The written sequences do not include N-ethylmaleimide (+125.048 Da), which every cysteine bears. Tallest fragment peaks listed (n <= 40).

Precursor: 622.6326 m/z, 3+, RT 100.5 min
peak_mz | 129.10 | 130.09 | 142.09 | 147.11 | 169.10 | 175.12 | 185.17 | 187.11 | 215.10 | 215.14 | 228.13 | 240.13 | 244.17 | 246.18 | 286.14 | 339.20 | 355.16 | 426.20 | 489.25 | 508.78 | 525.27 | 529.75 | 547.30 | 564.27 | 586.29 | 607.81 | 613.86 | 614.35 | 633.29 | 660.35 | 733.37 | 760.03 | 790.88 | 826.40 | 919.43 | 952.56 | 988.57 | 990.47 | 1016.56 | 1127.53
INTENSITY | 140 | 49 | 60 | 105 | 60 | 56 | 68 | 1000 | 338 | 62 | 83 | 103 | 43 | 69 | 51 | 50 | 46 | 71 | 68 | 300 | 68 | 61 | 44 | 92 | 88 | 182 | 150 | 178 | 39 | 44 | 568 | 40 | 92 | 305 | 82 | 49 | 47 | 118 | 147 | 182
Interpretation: DVADPAAVHASGN(deam)GLDEVK, high
PTMs: deamidation on N13
Chemical formula: C78H124N22O31
Mass error: -2.3 ppm
Matched intensity: 66%
Cleavages seen: 9 of 18
Observed mass: 1864.876 Da
Ion assignments:
187.11	a2
733.37	y15++
215.10	b2
826.40	y17++
1127.53	y11
129.10	y1-H2O
990.47	y10
147.11	y1
240.13	int(PAA)
790.88	y16++
564.27	y11++
919.43	y9
246.18	y2
169.10	int(PA)
286.14	b3
339.20	int(PAAV)
130.09	y1-NH3
355.16	int(ADPA)
660.35	y6
547.30	int(PAAVHA)

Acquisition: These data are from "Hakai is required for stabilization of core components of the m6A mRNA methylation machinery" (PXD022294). Taxon: Drosophila melanogaster. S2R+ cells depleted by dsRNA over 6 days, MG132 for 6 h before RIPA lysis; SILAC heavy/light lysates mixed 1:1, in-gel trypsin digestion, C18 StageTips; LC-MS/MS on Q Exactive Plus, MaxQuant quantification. Recorded for this sample: strain: S2R+; material: cells; genotype: control knockdown (lacZ dsRNA). Digestion: trypsin. Acquired on Q Exactive Plus with HCD.